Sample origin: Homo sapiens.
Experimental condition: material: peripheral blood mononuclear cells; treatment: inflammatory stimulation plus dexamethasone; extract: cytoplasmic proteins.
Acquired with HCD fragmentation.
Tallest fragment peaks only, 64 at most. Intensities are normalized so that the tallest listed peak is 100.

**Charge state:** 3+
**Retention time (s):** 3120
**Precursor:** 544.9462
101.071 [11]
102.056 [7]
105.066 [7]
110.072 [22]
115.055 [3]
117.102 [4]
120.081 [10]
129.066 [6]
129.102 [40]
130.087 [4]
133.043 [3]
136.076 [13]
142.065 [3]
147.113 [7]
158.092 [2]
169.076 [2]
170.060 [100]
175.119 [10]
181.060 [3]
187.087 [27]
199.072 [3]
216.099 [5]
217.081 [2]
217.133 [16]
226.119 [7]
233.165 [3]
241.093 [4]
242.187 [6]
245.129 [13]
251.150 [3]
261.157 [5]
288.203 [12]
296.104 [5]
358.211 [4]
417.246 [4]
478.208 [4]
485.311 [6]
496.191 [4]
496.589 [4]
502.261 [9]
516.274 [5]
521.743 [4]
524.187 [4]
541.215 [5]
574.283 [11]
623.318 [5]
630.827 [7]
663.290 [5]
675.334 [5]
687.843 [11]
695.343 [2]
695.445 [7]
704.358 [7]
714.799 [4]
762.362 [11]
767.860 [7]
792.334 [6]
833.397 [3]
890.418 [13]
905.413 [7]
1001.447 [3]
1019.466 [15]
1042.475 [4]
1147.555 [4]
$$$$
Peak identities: 175.12 is y1; 288.20 is y2; 417.25 is y3; 675.33 is y5; 762.36 is y6; 833.40 is y7; 890.42 is y8; 1019.47 is y9; 1147.56 is y10; 574.28 is y10^2+; 630.83 is y11^2+; 704.36 is y12^2+; 502.26 is y13^3+; 129.07 is b2; 226.12 is b3; 158.09 is y1-17; 1001.45 is y9-18; 101.07 is a2; 216.10 is internal-GAS; 358.21 is internal-PFL; 102.06 is Imm-E; 120.08 is Imm-F
Proposed peptide: GAPFLKEGASEEEIR, probability 99%
PTMs: none
Elemental formula: C71H113N19O25
Intensity explained: 30%
Cleavages seen: 12 of 14
From protein: Liver carboxylesterase 1 (CES1, P23141)
Position in protein: 477-491
Organism: Homo sapiens
Order not fixed by the main ion series: G1-A2